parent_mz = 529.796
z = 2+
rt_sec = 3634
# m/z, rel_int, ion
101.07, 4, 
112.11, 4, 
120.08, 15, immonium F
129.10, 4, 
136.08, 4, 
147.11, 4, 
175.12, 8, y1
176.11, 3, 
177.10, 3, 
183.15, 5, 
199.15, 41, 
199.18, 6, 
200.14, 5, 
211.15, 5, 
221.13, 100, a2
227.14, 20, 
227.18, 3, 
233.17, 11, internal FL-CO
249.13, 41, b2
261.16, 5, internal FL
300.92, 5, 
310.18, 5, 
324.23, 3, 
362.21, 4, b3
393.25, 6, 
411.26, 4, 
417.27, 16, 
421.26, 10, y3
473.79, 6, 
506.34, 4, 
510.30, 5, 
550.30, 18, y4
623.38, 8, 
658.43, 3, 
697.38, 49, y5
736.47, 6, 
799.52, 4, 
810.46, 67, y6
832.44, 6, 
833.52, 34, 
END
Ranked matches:
1) TFLFEFVR [99%]
Modified residues: none
Formula: C53H75N11O12
Calculated mass: 1057.5597 Da
Intensity explained: 59%
Backbone bonds with an ion: 5 of 7
From protein: Signal peptidase I (lepB, A0ABS7V3V7)
Residues: 28-35
Species: Leuconostoc gelidum
Precursor neutral mass: 1057.577 Da
Residues the ladder does not order: T1-F2, F6-V7

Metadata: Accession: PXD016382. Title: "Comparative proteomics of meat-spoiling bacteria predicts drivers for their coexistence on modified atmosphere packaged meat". Protease used: trypsin. The instrument was Q Exactive HF-X, and the fragmentation method was HCD.